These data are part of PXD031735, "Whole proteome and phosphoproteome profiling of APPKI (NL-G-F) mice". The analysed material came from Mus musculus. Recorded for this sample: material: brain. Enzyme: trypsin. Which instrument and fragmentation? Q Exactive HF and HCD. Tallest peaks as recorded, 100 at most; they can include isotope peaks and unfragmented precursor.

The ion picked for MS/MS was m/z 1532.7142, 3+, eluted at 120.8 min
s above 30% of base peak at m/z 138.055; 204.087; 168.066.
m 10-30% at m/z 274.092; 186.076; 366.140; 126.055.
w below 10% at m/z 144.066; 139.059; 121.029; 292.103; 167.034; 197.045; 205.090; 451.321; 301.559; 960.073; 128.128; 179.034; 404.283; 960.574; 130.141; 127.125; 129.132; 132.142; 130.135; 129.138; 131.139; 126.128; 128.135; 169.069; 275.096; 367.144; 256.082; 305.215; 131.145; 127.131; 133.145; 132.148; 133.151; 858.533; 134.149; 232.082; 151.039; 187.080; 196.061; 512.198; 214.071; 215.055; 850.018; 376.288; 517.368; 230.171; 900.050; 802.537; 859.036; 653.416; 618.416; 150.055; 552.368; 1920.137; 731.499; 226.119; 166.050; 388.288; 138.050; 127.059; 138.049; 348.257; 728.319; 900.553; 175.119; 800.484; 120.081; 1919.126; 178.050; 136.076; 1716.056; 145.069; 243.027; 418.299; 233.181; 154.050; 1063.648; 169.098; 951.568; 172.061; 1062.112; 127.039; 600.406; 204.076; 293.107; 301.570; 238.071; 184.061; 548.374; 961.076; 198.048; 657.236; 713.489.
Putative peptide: (tmtpro)-VLTLANFTTK(tmtpro) carrying about 2880 Da of N-glycan of unsettled composition
Probability correct: 0.90
Neutral mass: 4595.121 Da
What each peak is: 451.321 [y1] | 653.416 [y3] | 404.283 [b1] | 517.368 [b2] | 802.537 [b5] | 376.288 [a1] | 138.055 [ox HexNAc fragment] | 144.066 [ox HexNAc fragment] | 168.066 [ox HexNAc-2H2O] | 186.076 [ox HexNAc-H2O] | 204.087 [ox HexNAc] | 366.140 [ox HexHexNAc] | 858.533 [Y0++] | 960.073 [Y1++] | 305.215 [tag ion] | 126.128 [reporter ion] | 127.125 [reporter ion] | 127.131 [reporter ion] | 128.128 [reporter ion] | 128.135 [reporter ion] | 129.132 [reporter ion] | 129.138 [reporter ion] | 130.135 [reporter ion] | 130.141 [reporter ion] | 131.139 [reporter ion] | 131.145 [reporter ion] | 132.142 [reporter ion] | 132.148 [reporter ion] | 133.145 [reporter ion] | 133.151 [reporter ion] | 134.149 [reporter ion] | 139.059 [ox HexNAc fragment isotope] | 145.069 [ox HexNAc fragment isotope] | 169.069 [ox HexNAc-2H2O isotope] | 187.080 [ox HexNAc-H2O isotope] | 205.090 [ox HexNAc isotope] | 367.144 [ox HexHexNAc isotope] | 859.036 [Y0++ isotope] | 960.574 [Y1++ isotope] | 961.076 [Y1++ 2nd isotope]